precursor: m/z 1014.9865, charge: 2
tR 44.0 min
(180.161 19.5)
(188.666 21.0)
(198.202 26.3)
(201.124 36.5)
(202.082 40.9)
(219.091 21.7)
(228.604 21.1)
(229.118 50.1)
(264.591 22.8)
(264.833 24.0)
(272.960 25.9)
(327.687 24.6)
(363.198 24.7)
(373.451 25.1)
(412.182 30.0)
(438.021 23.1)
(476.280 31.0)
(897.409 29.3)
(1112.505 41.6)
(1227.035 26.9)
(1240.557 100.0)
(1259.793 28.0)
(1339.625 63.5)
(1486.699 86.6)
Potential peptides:
1. DLSNIFVQSQGM(+31.99)NSLTSR (0.40)
Measured neutral mass: 2027.958 Da
Ion assignments:
- y11, 1240.557
- y13, 1486.699
- y12, 1339.625
- b2, 229.118
- y10, 1112.505
- SN internal, 202.082
- a2, 201.124
- y4, 476.280
- b4-H2O, 412.182
- y8, 897.409
- y3, 363.198

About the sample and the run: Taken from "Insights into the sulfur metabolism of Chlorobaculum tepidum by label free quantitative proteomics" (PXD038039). The sample analysed here came from Chlorobaculum tepidum TLS. Proteins were digested with trypsin. Fragmentation by HCD.